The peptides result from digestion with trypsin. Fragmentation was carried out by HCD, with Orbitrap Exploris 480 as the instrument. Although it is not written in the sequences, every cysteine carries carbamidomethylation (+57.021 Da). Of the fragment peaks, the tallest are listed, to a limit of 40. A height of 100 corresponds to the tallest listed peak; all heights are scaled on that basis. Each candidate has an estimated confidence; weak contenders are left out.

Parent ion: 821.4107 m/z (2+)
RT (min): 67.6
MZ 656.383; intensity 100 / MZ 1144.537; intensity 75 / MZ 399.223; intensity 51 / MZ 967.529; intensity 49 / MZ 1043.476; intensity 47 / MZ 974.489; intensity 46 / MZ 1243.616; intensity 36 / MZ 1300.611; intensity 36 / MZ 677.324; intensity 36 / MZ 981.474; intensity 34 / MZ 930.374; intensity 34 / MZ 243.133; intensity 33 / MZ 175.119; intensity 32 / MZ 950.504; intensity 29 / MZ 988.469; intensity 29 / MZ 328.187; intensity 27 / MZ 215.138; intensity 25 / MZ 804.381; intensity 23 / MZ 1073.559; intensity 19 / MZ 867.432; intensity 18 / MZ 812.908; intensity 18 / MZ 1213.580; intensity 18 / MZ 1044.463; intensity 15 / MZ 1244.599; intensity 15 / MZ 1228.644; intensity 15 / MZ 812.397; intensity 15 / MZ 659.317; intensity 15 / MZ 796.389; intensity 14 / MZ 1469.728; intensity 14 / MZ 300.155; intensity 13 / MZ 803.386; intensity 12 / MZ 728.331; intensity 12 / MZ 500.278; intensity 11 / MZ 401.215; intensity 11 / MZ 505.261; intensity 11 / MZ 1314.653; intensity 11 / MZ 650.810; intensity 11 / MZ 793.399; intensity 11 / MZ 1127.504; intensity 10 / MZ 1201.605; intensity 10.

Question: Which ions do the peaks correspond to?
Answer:
* 175.119 = y_1
* 215.138 = a_2
* 243.133 = b_2
* 650.810 = y_12++
* 728.331 = y_6
* 812.397 = parent-H2O++
* 1043.476 = y_9
* 1213.580 = y_11
* 1300.611 = y_12

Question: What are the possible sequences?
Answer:
  EIVSGILSDEGHETR - 99%

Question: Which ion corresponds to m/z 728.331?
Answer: At m/z 728.331 the ion is y_6, which denotes the last 6 residues (EGHETR), charge 1+.

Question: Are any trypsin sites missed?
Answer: No missed cleavages.